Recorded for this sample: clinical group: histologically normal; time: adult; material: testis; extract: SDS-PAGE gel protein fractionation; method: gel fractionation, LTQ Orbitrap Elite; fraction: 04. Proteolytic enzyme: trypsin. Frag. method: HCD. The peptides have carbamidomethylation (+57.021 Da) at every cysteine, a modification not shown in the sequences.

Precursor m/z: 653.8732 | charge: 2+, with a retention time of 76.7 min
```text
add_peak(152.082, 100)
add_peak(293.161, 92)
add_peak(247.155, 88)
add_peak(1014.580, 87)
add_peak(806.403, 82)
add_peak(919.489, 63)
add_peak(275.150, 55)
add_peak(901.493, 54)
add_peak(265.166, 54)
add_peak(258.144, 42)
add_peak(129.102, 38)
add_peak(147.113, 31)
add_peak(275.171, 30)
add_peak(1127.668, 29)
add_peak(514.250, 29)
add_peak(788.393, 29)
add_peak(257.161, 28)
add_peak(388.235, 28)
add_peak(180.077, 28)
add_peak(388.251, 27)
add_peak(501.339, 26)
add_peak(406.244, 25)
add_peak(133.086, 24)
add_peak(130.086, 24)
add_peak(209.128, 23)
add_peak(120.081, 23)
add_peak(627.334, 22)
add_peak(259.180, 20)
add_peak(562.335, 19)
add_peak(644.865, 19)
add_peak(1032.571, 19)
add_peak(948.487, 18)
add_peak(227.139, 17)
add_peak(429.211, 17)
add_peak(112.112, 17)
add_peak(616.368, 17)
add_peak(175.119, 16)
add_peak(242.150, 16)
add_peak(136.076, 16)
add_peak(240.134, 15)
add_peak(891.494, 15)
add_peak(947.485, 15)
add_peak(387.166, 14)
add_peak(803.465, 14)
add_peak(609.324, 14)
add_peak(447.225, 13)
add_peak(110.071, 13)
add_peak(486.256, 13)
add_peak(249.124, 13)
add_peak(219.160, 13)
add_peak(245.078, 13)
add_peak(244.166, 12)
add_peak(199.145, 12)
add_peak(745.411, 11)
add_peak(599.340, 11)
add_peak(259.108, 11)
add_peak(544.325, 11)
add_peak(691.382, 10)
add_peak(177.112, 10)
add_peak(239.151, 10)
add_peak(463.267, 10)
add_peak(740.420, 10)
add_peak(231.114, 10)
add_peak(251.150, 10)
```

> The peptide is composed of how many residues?
Peptide length = 11 residues.

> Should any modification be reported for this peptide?
Yes (acetylation on the N-terminus).

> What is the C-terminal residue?
K (lysine).

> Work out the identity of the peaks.
110.07 imm(H), 129.10 y1-H2O, 130.09 y1-NH3, 147.11 y1, 152.08 a1, 180.08 b1, 242.15 LQ internal, 245.08 ED internal, 257.16 y2-H2O, 258.14 y2-NH3, 265.17 a2, 275.15 b2-H2O, 275.17 y2, 293.16 b2, 388.24 b3-H2O, 388.25 y3, 406.24 b3, 463.27 b4, 501.34 y4, 544.33 b5-H2O, 562.34 b5, 599.34 y5-NH3, 616.37 y5, 644.87 precursor-H2O++, 691.38 b6, 745.41 y6, 788.39 b7-H2O, 806.40 b7, 891.49 a8, 901.49 y8, 919.49 b8, 1014.58 y9, 1032.57 b9, 1127.67 y10

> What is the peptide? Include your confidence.
(ac)-HLLGVEDLLQK, 0.99

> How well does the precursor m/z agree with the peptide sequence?
The error is +2.0 ppm, given a calculated m/z of 653.8719.

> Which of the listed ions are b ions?
b1, b2, b3, b4, b5, b6, b7, b8 and b9.

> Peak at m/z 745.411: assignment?
m/z 745.411 = y6; the last 6 residues (EDLLQK), charge 1+.